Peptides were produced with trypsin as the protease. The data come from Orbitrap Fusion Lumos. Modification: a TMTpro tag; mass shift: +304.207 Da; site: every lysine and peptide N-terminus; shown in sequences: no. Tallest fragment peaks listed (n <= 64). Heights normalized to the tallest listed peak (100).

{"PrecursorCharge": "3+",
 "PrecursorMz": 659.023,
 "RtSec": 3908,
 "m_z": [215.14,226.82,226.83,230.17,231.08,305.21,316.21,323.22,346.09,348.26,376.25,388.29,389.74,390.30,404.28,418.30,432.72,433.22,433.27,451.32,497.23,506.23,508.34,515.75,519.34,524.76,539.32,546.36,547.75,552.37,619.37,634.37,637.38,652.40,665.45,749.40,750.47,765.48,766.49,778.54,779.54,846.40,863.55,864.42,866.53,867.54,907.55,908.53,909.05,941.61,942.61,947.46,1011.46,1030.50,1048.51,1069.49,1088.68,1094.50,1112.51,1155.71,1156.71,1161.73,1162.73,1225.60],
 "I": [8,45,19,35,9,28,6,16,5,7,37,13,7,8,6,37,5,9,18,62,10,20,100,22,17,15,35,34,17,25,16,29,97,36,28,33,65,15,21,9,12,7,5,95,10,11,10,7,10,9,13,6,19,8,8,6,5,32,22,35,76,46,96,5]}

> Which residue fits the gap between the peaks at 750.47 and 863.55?
The interval measures 113.08 and matches leucine or isoleucine (L/I), residue mass 113.08.

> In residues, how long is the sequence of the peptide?
A total of 12 residues.

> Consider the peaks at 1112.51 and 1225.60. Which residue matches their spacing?
Observed 113.09, residue mass 113.08, matched to leucine or isoleucine (L/I).

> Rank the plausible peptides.
LTDDDM[Oxidation]TIIEGK (very high)

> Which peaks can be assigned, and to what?
215.14: int(TI)
305.21: tag ion
346.09: int(DDD)
390.30: a1
418.30: b1
451.32: y1
508.34: y2
519.34: b2
619.37: y3-H2O
634.37: b3
637.38: y3
749.40: b4
750.47: y4
863.55: y5
864.42: b5
947.46: b6-CH4SO
1011.46: b6
1048.51: b7-CH4SO
1094.50: b7-H2O
1112.51: b7
1225.60: b8